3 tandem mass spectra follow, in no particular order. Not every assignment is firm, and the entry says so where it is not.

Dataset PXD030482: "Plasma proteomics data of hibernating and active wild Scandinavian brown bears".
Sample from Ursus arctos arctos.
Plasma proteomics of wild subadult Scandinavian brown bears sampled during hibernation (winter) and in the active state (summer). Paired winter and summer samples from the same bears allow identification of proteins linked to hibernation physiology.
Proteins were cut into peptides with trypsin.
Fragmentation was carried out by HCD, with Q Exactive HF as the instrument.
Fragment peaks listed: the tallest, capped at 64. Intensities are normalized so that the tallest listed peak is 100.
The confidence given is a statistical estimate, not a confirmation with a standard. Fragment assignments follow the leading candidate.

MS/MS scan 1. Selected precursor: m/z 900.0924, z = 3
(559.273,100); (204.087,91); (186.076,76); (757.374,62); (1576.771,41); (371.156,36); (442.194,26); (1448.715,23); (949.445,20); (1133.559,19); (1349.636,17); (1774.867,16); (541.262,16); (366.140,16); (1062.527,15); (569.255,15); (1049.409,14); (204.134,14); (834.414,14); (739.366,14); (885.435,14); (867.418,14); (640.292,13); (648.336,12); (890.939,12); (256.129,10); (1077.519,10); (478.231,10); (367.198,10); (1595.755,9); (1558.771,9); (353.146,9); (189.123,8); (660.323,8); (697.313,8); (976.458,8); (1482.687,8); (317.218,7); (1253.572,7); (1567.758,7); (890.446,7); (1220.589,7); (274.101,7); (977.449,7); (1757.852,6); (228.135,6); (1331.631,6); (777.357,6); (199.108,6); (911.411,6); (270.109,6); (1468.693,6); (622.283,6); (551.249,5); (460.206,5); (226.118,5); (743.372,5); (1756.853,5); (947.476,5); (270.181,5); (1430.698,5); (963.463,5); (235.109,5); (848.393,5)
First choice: no confident match
Measured neutral mass: 2697.255 Da

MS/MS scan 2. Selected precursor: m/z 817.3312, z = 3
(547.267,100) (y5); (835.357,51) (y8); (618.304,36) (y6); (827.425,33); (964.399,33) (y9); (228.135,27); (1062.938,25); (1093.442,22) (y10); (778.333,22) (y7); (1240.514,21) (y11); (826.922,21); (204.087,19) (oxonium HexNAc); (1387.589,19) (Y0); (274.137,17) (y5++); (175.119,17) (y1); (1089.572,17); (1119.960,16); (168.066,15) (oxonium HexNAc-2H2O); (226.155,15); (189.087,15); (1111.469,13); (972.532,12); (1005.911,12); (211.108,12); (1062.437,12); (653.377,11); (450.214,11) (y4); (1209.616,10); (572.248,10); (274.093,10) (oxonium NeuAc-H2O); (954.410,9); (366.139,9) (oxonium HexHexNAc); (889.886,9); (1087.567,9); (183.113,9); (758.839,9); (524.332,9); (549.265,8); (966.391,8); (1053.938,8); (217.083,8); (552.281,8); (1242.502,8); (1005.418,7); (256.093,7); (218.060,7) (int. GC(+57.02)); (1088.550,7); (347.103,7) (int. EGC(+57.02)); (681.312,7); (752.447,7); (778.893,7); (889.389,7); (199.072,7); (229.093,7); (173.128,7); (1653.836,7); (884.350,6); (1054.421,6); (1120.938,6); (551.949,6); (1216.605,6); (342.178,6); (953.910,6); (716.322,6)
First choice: FFEEGC(+57.02)APGS(+1062.39)MR (prob. 90%)
Mods: carbamidomethylation on C6 and O-linked sugar of composition HexNAc3Hex1NeuAc1 on S10; Elemental formula: C100H152N20O47S2; Precursor mass error: +6.4 ppm; Measured neutral mass: 2448.972 Da

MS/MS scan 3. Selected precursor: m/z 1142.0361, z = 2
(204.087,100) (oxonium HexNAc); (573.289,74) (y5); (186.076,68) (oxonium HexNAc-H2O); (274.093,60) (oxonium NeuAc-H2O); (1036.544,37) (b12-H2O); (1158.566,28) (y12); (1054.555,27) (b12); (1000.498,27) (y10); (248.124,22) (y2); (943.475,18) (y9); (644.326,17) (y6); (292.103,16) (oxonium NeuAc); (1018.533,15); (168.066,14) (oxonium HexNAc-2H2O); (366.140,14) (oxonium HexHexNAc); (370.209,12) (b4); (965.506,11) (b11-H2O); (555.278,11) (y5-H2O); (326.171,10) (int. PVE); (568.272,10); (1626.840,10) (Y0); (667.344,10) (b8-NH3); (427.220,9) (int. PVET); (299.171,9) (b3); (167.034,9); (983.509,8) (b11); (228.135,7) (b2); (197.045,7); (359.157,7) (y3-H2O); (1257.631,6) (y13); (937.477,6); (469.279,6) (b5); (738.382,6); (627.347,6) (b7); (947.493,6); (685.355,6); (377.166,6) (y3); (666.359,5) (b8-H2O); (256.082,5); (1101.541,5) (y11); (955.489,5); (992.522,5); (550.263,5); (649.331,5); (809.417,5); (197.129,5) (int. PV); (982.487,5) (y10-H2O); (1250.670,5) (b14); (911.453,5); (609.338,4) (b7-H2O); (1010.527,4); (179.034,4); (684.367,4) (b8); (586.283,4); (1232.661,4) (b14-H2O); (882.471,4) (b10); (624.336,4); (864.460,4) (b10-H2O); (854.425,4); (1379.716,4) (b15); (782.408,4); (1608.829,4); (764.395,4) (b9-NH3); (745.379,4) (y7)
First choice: VQAAVGTGPTTAPVETQ with O-linked sugar of composition HexNAc1Hex1NeuAc1 (+656.228 Da) (unlocalised) (prob. 90%)
Measured neutral mass: 2282.058 Da